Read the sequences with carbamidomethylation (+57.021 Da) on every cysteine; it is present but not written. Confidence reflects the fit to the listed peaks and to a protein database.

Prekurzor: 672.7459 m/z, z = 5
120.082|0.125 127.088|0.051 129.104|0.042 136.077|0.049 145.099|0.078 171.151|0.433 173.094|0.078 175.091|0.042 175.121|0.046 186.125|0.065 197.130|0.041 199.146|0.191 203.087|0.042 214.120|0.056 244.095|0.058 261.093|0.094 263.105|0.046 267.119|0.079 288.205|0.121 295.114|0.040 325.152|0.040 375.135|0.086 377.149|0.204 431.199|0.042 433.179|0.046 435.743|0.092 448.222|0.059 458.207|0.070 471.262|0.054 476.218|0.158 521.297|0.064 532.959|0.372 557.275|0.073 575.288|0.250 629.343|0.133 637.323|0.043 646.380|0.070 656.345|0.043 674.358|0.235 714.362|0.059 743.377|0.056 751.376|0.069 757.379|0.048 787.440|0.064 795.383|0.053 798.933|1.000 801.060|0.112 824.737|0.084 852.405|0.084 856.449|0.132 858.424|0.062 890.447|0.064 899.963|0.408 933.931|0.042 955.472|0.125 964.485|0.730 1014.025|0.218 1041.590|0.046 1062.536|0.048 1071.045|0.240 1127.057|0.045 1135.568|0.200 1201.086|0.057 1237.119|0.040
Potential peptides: {"VVGGFDVLTAMENVESDPKTDRPKEEIRID": 0.90}
Modified residues: none
Calculated mass: 3358.6715 Da
From protein: RING-type E3 ubiquitin-protein ligase PPIL2 (PPIL2, Q13356)
Residues: 400-429
Protein's organism: Homo sapiens
Neutral mass: 3358.693 Da
Order not fixed by the main ion series: G3-D6, P18-D30
Annotation:
- Imm-F, 120.082
- internal TA-CO, 145.099
- a2, 171.151
- internal TA, 173.094
- internal AM-CO, 175.091
- internal NV-CO, 186.125
- b2, 199.146
- internal AM, 203.087
- internal NV, 214.120
- internal EN, 244.095
- internal ME, 261.093
- internal FD, 263.105
- internal MEN, 375.135
- y13³⁺, 532.959
- b6-H2O, 557.275
- b6, 575.288
- b7-H2O, 656.345
- b7, 674.358
- y18³⁺, 714.362
- y19³⁺, 757.379
- b8, 787.440
- y13²⁺, 798.933
- y20³⁺, 801.060
- y21³⁺, 824.737
- y14²⁺, 856.449
- y22³⁺, 858.424
- y15²⁺, 899.963
- y16-H2O²⁺, 955.472
- y16²⁺, 964.485
- y17²⁺, 1014.025
- y18-NH3²⁺, 1062.536
- y18²⁺, 1071.045
- y19-NH3²⁺, 1127.057
- y19²⁺, 1135.568
- y20²⁺, 1201.086

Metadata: Biological source: Homo sapiens. The spectra were recorded with HCD fragmentation.